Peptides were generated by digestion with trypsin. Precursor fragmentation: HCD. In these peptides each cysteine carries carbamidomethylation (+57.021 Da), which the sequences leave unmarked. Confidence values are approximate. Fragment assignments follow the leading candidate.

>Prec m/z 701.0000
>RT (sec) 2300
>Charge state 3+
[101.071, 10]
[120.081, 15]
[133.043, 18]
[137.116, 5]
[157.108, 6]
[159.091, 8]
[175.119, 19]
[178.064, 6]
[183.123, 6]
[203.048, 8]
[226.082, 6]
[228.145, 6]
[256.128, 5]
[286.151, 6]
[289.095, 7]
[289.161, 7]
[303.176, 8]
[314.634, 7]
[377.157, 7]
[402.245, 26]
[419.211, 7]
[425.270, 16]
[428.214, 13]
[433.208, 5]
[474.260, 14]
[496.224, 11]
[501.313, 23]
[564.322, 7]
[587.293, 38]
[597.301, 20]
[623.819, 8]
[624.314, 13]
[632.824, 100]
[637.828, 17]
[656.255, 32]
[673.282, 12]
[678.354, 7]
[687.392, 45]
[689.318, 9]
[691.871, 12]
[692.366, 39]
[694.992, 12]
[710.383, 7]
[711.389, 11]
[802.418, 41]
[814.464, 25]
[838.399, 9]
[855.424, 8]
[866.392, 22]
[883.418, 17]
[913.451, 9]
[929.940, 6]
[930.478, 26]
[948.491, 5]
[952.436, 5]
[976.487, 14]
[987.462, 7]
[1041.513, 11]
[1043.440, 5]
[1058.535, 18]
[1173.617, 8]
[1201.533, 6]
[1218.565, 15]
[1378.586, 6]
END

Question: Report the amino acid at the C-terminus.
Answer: It is arginine (R).

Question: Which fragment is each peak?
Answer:
mz,ion
175.119,y1
303.176,y2
402.245,y3
501.313,y4
687.392,y5
802.418,y6
930.478,y7
1058.535,y8
1218.565,y9
929.940,y14++
673.282,b5
883.418,b7
1043.440,b8
157.108,y1-H2O
286.151,y2-NH3
913.451,y7-NH3
1041.513,y8-NH3
1201.533,y9-NH3
226.082,b2-NH3
496.224,b4-NH3
656.255,b5-NH3
377.157,b6-NH3++
866.392,b7-NH3
433.208,b7-H2O++
101.071,a1
855.424,a7
694.992,precursor-H2O+++
289.095,internal-CQ
133.043,Imm-C(cam)
159.091,Imm-W

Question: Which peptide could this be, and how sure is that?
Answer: QNNRCPLCQQDWVVQR (prob. 0.99)